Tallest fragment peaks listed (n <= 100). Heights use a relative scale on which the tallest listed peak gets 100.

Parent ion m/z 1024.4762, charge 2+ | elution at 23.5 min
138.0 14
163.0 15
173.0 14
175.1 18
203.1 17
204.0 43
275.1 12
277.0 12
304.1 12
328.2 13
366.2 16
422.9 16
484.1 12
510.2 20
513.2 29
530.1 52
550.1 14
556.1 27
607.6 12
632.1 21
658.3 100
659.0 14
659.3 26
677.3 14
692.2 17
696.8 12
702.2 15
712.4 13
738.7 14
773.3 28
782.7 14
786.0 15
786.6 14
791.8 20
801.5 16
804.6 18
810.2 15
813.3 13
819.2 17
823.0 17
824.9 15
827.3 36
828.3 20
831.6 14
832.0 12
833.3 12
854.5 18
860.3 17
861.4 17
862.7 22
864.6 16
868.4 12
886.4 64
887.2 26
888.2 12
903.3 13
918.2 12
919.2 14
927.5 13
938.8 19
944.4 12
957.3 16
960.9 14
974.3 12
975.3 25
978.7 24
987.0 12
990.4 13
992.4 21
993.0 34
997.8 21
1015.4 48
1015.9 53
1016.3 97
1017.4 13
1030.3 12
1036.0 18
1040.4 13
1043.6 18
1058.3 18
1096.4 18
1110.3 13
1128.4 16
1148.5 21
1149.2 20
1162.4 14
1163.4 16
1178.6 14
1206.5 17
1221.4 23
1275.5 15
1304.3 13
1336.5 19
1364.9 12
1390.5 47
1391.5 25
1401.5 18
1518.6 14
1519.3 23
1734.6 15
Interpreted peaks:
| m/z | ion |
|---|---|
| 175.1 | y1 |
| 304.1 | y2 |
| 513.2 | b5 |
| 530.1 | y4 |
| 658.3 | y6 |
| 712.4 | b7 |
| 773.3 | y7 |
| 810.2 | b8-17 |
| 827.3 | b8 |
| 828.3 | b8 M+1 |
| 868.4 | y8-18 |
| 886.4 | y8 |
| 887.2 | y8 M+1 |
| 990.4 | b9 |
| 1015.4 | parent-18(2+) |
| 1016.3 | parent-17(2+) |
| 1030.3 | b10-17 |
| 1040.4 | y10-18 |
| 1058.3 | y10 |
| 1162.4 | b11 |
| 1221.4 | y11 |
| 1275.5 | b12 |
| 1336.5 | y12 |
| 1390.5 | b13 |
| 1391.5 | b13 M+1 |
| 1518.6 | b15 |
| 1734.6 | y16 |
Match: KGQAQAQDYGDIDGAPEER
Certainty: confident
Modified residues: none; Molecular formula: C84H130N26O34; Matched intensity: 39%; Backbone bonds with an ion: 11 of 18; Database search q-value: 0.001; Precursor neutral mass: 2046.938 Da

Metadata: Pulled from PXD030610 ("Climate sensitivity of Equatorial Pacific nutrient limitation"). Sample details: organism: marine plankton community; material: filtered near-surface seawater particles. The digest was prepared with trypsin. Tandem mass spectra were obtained on Orbitrap Fusion. Fragment m/z values are accurate only to about 0.5.